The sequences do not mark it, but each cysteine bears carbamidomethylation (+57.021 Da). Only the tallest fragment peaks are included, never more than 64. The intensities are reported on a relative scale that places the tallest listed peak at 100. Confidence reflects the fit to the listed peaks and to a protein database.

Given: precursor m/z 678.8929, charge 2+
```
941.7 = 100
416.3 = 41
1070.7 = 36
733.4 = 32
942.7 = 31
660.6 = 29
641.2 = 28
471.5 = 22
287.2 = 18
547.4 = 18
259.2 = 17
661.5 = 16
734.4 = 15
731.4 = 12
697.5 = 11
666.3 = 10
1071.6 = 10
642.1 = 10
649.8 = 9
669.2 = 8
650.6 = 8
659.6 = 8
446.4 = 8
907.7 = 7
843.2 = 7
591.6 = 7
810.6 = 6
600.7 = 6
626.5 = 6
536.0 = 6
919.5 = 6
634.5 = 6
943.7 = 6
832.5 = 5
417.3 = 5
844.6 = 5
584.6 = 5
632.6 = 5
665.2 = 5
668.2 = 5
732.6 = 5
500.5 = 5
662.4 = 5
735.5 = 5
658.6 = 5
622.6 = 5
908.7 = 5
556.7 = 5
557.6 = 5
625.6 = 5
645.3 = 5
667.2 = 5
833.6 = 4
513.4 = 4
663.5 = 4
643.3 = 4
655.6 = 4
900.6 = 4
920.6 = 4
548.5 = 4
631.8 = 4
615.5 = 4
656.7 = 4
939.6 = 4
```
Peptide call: [Delta:H(2)C(2)]-IFEPLALTTGIR
Probability correct: 0.85
Other candidates: other (0.15)
PTMs: an acetaldehyde adduct on the N-terminus
Calculated mass: 1355.7813 Da
Bond coverage: 7 of 11
Observed mass: 1355.771 Da
Stretches of unproven order: I1-F2, T9-R12
Marked peaks: 941.7 y9, 416.3 b3, 1070.7 y10, 942.7 y9 isotope, 660.6 y6, 471.5 y9²⁺, 287.2 b2, 547.4 y5, 259.2 a2, 661.5 y6 isotope, 731.4 y7, 697.5 b6, 1071.6 y10 isotope, 446.4 y4, 810.6 b7, 626.5 b5, 417.3 b3 isotope, 844.6 y8, 732.6 y7 isotope, 513.4 b4, 548.5 y5 isotope

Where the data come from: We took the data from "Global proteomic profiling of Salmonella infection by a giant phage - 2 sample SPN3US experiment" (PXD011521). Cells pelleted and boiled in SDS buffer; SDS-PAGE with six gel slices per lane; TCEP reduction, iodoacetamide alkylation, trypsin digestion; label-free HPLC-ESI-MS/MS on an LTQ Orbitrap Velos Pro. Peptides were produced with trypsin as the protease. Instrument of acquisition: LTQ Orbitrap Velos. Expect fragment mass errors of up to 0.5 m/z.